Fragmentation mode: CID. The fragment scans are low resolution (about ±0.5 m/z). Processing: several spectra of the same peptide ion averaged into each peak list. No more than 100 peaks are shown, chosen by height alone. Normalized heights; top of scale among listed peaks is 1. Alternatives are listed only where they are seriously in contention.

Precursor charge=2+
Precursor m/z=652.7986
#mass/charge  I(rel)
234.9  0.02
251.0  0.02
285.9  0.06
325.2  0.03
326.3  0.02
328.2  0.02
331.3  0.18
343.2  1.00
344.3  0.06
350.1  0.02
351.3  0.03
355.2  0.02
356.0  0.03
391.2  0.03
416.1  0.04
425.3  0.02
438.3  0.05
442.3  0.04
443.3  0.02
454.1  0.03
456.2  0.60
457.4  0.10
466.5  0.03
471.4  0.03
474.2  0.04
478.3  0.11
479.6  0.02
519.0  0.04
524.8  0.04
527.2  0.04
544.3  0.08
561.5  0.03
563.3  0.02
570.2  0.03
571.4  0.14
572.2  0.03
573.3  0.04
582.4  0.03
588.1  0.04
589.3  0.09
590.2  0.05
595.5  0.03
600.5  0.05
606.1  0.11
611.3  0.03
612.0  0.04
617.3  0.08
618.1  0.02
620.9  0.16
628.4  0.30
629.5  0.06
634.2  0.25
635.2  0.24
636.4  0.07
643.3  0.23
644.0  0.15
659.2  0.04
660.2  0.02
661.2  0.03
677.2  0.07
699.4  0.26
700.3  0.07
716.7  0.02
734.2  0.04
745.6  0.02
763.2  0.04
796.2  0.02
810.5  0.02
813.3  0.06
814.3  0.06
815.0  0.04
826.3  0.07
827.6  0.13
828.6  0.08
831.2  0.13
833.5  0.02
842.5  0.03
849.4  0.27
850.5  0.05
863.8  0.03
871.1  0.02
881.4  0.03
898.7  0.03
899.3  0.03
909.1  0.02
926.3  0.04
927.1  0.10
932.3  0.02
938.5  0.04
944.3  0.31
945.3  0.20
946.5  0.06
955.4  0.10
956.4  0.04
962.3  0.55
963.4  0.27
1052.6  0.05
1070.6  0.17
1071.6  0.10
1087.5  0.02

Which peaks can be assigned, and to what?
343.2: y3 | 456.2: y4 | 571.4: y5 | 628.4: y6 | 699.4: y7 | 827.6: y8 | 955.4: y9 | 1070.6: y10 | 350.1: b3 | 606.1: b5 | 677.2: b6 | 734.2: b7 | 849.4: b8 | 962.3: b9 | 325.2: y3-H2O | 438.3: y4-H2O | 1052.6: y10-H2O | 589.3: b5-NH3 | 659.2: b6-H2O | 831.2: b8-H2O | 944.3: b9-H2O | 478.3: b4 or y9++ | 644.0: parent-H2O++ | 457.4: y4 13C | 590.2: b5-NH3 13C | 629.5: y6 13C | 700.3: y7 13C | 828.6: y8 13C | 850.5: b8 13C | 945.3: b9-H2O 13C | 956.4: y9 13C | 963.4: b9 13C | 1071.6: y10 13C

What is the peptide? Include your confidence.
SM[+15.9949]DQQAGDIPAR (prob. 99%)

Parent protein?
MAP kinase kinase kinase win1 (win1, O74304), residues 1036 to 1047.

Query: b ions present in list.
b3, b5, b6, b7, b8 and b9.